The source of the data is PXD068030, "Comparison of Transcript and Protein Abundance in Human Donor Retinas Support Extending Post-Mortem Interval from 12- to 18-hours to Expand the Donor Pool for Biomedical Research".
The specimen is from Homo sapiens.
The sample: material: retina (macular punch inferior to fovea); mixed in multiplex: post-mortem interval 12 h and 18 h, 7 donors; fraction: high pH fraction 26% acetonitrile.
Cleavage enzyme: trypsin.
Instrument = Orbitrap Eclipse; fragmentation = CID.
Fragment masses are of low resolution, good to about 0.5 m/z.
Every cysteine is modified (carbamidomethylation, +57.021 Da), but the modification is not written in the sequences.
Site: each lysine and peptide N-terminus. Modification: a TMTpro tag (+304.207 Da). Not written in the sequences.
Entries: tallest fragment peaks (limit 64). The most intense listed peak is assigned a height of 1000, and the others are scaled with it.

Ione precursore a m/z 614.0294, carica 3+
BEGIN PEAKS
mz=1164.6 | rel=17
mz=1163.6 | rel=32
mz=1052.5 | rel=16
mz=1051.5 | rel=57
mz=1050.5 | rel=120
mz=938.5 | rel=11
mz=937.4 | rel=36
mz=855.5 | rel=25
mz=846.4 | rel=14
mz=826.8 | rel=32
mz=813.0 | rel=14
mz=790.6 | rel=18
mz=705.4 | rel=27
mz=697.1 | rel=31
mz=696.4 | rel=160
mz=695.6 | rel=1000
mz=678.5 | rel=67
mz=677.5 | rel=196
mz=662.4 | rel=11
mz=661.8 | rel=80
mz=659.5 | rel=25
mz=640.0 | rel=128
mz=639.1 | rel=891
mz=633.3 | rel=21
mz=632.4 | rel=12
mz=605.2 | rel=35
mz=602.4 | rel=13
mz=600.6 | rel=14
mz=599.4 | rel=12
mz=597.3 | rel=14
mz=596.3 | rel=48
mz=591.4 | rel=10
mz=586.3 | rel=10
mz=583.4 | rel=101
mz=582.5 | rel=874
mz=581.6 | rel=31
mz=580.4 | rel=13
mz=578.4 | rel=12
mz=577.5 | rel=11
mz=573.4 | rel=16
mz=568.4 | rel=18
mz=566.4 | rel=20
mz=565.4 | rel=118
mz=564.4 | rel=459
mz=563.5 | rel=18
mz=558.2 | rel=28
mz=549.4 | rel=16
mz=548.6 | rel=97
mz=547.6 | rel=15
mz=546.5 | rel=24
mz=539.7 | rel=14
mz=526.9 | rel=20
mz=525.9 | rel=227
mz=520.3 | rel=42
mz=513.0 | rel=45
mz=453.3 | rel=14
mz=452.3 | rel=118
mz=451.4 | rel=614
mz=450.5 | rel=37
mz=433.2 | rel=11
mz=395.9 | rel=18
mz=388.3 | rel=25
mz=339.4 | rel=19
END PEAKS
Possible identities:
1) ICDDELILIK, good, 90%
2) MLEEEILNLK, speculative, 5%
Different peptides fit this precursor.
Molecular formula: C70[13C]14H144N14[15N]4O24S
Error: -0.5 ppm
Backbone bonds with an ion: 5 of 9
Observed mass: 1839.066 Da
Order not fixed by the main ion series: I1-E5
Fragment ions under the best match:
BEGIN PEAKS
mz=1164.6 | rel=17 | label=b7 isotope
mz=1163.6 | rel=32 | label=b7
mz=1052.5 | rel=16 | label=?
mz=1051.5 | rel=57 | label=b6 isotope
mz=1050.5 | rel=120 | label=b6
mz=938.5 | rel=11 | label=b5 isotope
mz=937.4 | rel=36 | label=b5
mz=855.5 | rel=25 | label=?
mz=846.4 | rel=14 | label=?
mz=826.8 | rel=32 | label=?
mz=813.0 | rel=14 | label=?
mz=790.6 | rel=18 | label=?
mz=705.4 | rel=27 | label=?
mz=697.1 | rel=31 | label=?
mz=696.4 | rel=160 | label=?
mz=695.6 | rel=1000 | label=b9(2+)
mz=678.5 | rel=67 | label=y3 isotope
mz=677.5 | rel=196 | label=y3
mz=662.4 | rel=11 | label=?
mz=661.8 | rel=80 | label=?
mz=659.5 | rel=25 | label=y3-H2O
mz=640.0 | rel=128 | label=?
mz=639.1 | rel=891 | label=b8(2+)
mz=633.3 | rel=21 | label=?
mz=632.4 | rel=12 | label=?
mz=605.2 | rel=35 | label=?
mz=602.4 | rel=13 | label=?
mz=600.6 | rel=14 | label=?
mz=599.4 | rel=12 | label=?
mz=597.3 | rel=14 | label=?
mz=596.3 | rel=48 | label=?
mz=591.4 | rel=10 | label=?
mz=586.3 | rel=10 | label=?
mz=583.4 | rel=101 | label=?
mz=582.5 | rel=874 | label=b7(2+)
mz=581.6 | rel=31 | label=?
mz=580.4 | rel=13 | label=?
mz=578.4 | rel=12 | label=?
mz=577.5 | rel=11 | label=?
mz=573.4 | rel=16 | label=?
mz=568.4 | rel=18 | label=?
mz=566.4 | rel=20 | label=?
mz=565.4 | rel=118 | label=y2 isotope
mz=564.4 | rel=459 | label=y2
mz=563.5 | rel=18 | label=?
mz=558.2 | rel=28 | label=?
mz=549.4 | rel=16 | label=?
mz=548.6 | rel=97 | label=?
mz=547.6 | rel=15 | label=?
mz=546.5 | rel=24 | label=y2-H2O
mz=539.7 | rel=14 | label=?
mz=526.9 | rel=20 | label=?
mz=525.9 | rel=227 | label=b6(2+)
mz=520.3 | rel=42 | label=?
mz=513.0 | rel=45 | label=?
mz=453.3 | rel=14 | label=?
mz=452.3 | rel=118 | label=?
mz=451.4 | rel=614 | label=y1
mz=450.5 | rel=37 | label=?
mz=433.2 | rel=11 | label=?
mz=395.9 | rel=18 | label=?
mz=388.3 | rel=25 | label=?
mz=339.4 | rel=19 | label=?
END PEAKS